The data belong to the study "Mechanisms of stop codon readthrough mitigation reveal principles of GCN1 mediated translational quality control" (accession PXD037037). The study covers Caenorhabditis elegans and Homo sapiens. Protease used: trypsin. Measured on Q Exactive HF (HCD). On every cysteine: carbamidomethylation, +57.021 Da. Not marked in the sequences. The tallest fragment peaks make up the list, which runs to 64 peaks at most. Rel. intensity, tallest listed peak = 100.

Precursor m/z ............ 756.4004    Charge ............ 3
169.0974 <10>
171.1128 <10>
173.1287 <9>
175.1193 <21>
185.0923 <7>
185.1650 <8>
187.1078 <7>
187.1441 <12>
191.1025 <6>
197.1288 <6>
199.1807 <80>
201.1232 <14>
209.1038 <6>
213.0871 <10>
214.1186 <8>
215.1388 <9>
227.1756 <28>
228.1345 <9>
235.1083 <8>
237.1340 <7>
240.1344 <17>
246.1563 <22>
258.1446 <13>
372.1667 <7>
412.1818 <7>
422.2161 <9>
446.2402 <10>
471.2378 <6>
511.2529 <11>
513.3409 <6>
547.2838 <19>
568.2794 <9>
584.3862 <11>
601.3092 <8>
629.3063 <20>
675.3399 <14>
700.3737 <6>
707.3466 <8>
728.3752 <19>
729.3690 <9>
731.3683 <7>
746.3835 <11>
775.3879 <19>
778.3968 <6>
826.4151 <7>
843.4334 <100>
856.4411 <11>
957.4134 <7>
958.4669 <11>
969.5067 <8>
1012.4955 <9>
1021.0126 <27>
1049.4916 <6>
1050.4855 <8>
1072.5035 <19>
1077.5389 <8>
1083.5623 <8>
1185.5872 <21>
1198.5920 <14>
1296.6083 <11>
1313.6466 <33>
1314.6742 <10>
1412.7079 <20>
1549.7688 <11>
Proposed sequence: ILGSLYAHVQLNDPAQTAEAR, high
Modified residues: none
Theoretical neutral mass: 2266.1706 Da
Error: +3.9 ppm
Share of listed intensity explained: 74%
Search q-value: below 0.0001
Observed mass: 2266.179 Da
Stretches of unproven order: G3-A7, A18-E19
Assignments:
169.0974 <10> "internal PA"
171.1128 <10> "internal LG"
173.1287 <9> "internal SL-28"
175.1193 <21> "y1"
185.0923 <7> "internal DP-28"
185.1650 <8> "?"
187.1078 <7> "?"
187.1441 <12> "?"
191.1025 <6> "?"
197.1288 <6> "?"
199.1807 <80> "a2"
201.1232 <14> "internal SL"
209.1038 <6> "internal AH"
213.0871 <10> "internal DP"
214.1186 <8> "?"
215.1388 <9> "?"
227.1756 <28> "b2"
228.1345 <9> "internal VQ"
235.1083 <8> "internal YA"
237.1340 <7> "internal HV"
240.1344 <17> "internal LGS-18"
246.1563 <22> "y2"
258.1446 <13> "internal LGS"
372.1667 <7> "internal YAH"
412.1818 <7> "internal DPAQ"
422.2161 <9> "y8^2"
446.2402 <10> "y4"
471.2378 <6> "internal YAHV"
511.2529 <11> "?"
513.3409 <6> "?"
547.2838 <19> "y5"
568.2794 <9> "?"
584.3862 <11> "?"
601.3092 <8> "?"
629.3063 <20> "?"
675.3399 <14> "y6"
700.3737 <6> "?"
707.3466 <8> "?"
728.3752 <19> "y7-18"
729.3690 <9> "?"
731.3683 <7> "?"
746.3835 <11> "y7"
775.3879 <19> "y14^2"
778.3968 <6> "?"
826.4151 <7> "y8-17"
843.4334 <100> "y8"
856.4411 <11> "?"
957.4134 <7> "?"
958.4669 <11> "y9"
969.5067 <8> "?"
1012.4955 <9> "y19-17^2"
1021.0126 <27> "y19^2"
1049.4916 <6> "?"
1050.4855 <8> "?"
1072.5035 <19> "y10"
1077.5389 <8> "y20^2"
1083.5623 <8> "?"
1185.5872 <21> "y11"
1198.5920 <14> "?"
1296.6083 <11> "y12-17"
1313.6466 <33> "y12"
1314.6742 <10> "?"
1412.7079 <20> "y13"
1549.7688 <11> "y14"